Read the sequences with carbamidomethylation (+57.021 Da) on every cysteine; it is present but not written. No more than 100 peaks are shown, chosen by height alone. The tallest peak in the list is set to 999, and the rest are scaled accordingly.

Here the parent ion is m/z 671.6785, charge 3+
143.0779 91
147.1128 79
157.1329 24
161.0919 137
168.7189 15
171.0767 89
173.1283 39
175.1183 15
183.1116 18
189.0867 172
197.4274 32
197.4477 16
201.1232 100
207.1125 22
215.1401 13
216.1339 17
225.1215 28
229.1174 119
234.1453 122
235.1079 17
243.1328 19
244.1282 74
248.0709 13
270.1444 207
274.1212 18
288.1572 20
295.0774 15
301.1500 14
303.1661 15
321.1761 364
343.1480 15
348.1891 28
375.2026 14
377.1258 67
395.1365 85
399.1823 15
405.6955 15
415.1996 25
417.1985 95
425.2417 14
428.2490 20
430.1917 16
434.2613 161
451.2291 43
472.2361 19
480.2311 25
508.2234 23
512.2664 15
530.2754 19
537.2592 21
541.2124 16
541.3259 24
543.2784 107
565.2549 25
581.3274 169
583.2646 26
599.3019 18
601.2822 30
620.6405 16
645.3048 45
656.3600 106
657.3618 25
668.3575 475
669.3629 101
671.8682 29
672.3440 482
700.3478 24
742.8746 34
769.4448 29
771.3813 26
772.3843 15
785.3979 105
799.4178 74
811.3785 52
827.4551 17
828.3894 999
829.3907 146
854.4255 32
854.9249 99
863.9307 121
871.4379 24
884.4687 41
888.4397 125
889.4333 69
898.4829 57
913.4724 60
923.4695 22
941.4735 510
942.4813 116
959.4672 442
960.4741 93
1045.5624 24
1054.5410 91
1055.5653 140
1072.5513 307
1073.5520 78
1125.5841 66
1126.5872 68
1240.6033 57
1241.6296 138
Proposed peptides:
#1 STVELDKDALLCSFLSSK (confidence 99%)
Modified residues: only the fixed ones
Monoisotopic mass: 2012.0136 Da
Backbone bonds with an ion: 16 of 17
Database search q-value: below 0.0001
Protein match: Alpha-galactosidase (SMACR_05810, A0A8S8ZLT1)
Position in protein: 215-232
Protein's organism: Sordaria macrospora
Stretches of unproven order: S1-T2
Peak annotations:
| m/z | ion |
|---|---|
| 147.11 | y1 |
| 161.09 | y3++ |
| 171.08 | b2-H2O |
| 173.13 | internal-TV-CO |
| 183.11 | internal-TV-H2O |
| 189.09 | b2 |
| 201.12 | internal-TV |
| 207.11 | internal-SF-CO |
| 215.14 | internal-EL-CO |
| 216.13 | y2-H2O |
| 225.12 | internal-EL-H2O |
| 229.12 | internal-VE |
| 234.15 | y2 |
| 235.11 | internal-SF |
| 243.13 | internal-EL |
| 244.13 | internal-DK |
| 248.07 | internal-CS |
| 270.14 | b3-H2O |
| 274.12 | internal-LC |
| 288.16 | b3 |
| 303.17 | y3-H2O |
| 321.18 | y3 |
| 348.19 | internal-SFL |
| 377.13 | internal-CSF-H2O |
| 395.14 | internal-CSF |
| 399.18 | b4-H2O |
| 405.70 | y7-H2O++ |
| 417.20 | b4 |
| 428.25 | internal-KDAL |
| 430.19 | internal-DKDA |
| 434.26 | y4 |
| 472.24 | internal-LDKD |
| 480.23 | b9++ |
| 508.22 | internal-LCSF |
| 512.27 | b5-H2O |
| 530.28 | b5 |
| 581.33 | y5 |
| 645.30 | b6 |
| 668.36 | y6 |
| 669.36 | y6 13C |
| 811.38 | y7-NH3 |
| 828.39 | y7 |
| 829.39 | y7 13C |
| 854.43 | y15-H2O++ |
| 854.92 | y15-NH3++ |
| 888.44 | b8 |
| 923.47 | y8-H2O |
| 941.47 | y8 |
| 942.48 | y8 13C |
| 959.47 | b9 |
| 960.47 | b9 13C |
| 1054.54 | y9 |
| 1072.55 | b10 |
| 1073.55 | b10 13C |
| 1125.58 | y10 |
| 1126.59 | y10 13C |
| 1240.60 | y11 |

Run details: The sample was obtained from Sordaria macrospora. Sample conditions: strain: R19027 (wild type); genotype: wild type; genome: PRJNA391581; material: mycelium; time: 7 days; medium: BMM liquid medium; method: trypsin digestion, pH 8. The digesting enzyme was trypsin.